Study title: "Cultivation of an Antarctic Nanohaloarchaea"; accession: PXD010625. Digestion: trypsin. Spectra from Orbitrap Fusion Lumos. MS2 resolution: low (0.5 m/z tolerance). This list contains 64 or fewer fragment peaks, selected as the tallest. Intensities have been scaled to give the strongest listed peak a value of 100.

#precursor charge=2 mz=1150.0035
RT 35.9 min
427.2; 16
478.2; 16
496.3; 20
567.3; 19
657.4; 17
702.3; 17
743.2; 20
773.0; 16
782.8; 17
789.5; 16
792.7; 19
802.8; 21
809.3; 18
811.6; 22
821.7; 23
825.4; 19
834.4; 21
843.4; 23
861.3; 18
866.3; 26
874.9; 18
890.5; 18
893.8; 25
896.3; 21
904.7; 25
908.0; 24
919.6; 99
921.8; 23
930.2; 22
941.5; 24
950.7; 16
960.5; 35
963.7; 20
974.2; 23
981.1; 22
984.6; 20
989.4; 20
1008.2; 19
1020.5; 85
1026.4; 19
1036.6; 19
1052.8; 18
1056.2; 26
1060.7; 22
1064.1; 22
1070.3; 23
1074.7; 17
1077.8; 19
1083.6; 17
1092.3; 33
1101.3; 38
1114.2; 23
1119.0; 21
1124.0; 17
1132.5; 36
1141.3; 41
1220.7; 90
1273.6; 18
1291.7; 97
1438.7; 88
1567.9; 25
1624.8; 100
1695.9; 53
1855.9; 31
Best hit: QVDTC(cam)AGEFAAETPYYYSAR 99%
Modifications: carbamidomethylation on C5 | Chemical formula: C101H143N25O35S | Error: +1.1 ppm | Explained intensity: 46% | Backbone bonds with an ion: 11 of 19 | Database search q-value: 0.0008 | Measured neutral mass: 2297.992 Da | Order taken from the database: Q1-V2, D3-T4, A11-E12, P14-Y16, Y17-R20
Ions assigned:
427.2; 16 (b4-NH3)
478.2; 16 (y4-H2O)
496.3; 20 (y4)
567.3; 19 (n/a)
657.4; 17 (b6-H2O)
702.3; 17 (n/a)
743.2; 20 (n/a)
773.0; 16 (n/a)
782.8; 17 (n/a)
789.5; 16 (n/a)
792.7; 19 (n/a)
802.8; 21 (n/a)
809.3; 18 (n/a)
811.6; 22 (n/a)
821.7; 23 (n/a)
825.4; 19 (n/a)
834.4; 21 (n/a)
843.4; 23 (b8-H2O)
861.3; 18 (n/a)
866.3; 26 (n/a)
874.9; 18 (n/a)
890.5; 18 (n/a)
893.8; 25 (n/a)
896.3; 21 (n/a)
904.7; 25 (n/a)
908.0; 24 (n/a)
919.6; 99 (y7)
921.8; 23 (n/a)
930.2; 22 (n/a)
941.5; 24 (n/a)
950.7; 16 (n/a)
960.5; 35 (n/a)
963.7; 20 (n/a)
974.2; 23 (n/a)
981.1; 22 (n/a)
984.6; 20 (n/a)
989.4; 20 (n/a)
1008.2; 19 (n/a)
1020.5; 85 (y8)
1026.4; 19 (n/a)
1036.6; 19 (y18 2+)
1052.8; 18 (n/a)
1056.2; 26 (n/a)
1060.7; 22 (n/a)
1064.1; 22 (n/a)
1070.3; 23 (n/a)
1074.7; 17 (n/a)
1077.8; 19 (n/a)
1083.6; 17 (n/a)
1092.3; 33 (n/a)
1101.3; 38 (n/a)
1114.2; 23 (n/a)
1119.0; 21 (n/a)
1124.0; 17 (n/a)
1132.5; 36 (b11-H2O or y9-NH3)
1141.3; 41 (precursor-H2O 2+)
1220.7; 90 (y10)
1273.6; 18 (n/a)
1291.7; 97 (y11)
1438.7; 88 (y12)
1567.9; 25 (y13)
1624.8; 100 (y14)
1695.9; 53 (y15)
1855.9; 31 (y16)